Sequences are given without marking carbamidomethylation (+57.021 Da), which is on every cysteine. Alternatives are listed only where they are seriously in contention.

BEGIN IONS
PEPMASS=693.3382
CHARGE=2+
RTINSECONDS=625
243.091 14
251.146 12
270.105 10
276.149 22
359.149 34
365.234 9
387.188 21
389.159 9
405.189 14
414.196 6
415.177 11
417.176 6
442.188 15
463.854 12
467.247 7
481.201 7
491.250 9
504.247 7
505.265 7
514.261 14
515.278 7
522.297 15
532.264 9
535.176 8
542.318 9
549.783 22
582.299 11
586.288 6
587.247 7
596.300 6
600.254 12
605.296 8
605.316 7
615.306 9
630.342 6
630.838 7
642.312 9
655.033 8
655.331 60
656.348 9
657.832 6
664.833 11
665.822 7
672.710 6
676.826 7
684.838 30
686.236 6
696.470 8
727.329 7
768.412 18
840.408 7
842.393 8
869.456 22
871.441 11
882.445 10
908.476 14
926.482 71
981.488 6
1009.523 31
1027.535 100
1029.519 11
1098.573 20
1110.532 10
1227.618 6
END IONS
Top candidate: GTEATGTLHLEEK
Confidence in the match: 0.99
Alternative assignments: n/a
Modifications: none | Elemental formula: C58H96N16O23 | Calculated mass: 1384.6834 Da | Matched intensity: 65% | Cleavages seen: 10 of 12 | Neutral mass: 1384.662 Da
Ion assignments:
- int(LH), 251.146
- b3-H2O, 270.105
- y2, 276.149
- b4, 359.149
- y3-H2O, 387.188
- y3, 405.189
- b5-H2O, 442.188
- b10 2+, 491.250
- y9-H2O 2+, 505.265
- y9 2+, 514.261
- y10 2+, 549.783
- b7-H2O, 600.254
- y11-H2O 2+, 605.316
- y5, 655.331
- y12 2+, 664.833
- parent-NH3 2+, 684.838
- y6, 768.412
- y7, 869.456
- y8-H2O, 908.476
- y8, 926.482
- b10, 981.488
- y9-H2O, 1009.523
- y9, 1027.535
- y10, 1098.573
- b11, 1110.532
- y11, 1227.618

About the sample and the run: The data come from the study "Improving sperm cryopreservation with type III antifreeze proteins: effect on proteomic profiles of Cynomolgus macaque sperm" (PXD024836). Recorded for this sample: organism: Macaca fascicularis; material: sperm. Proteins were subjected to digestion with trypsin. Analysis was carried out on timsTOF Pro.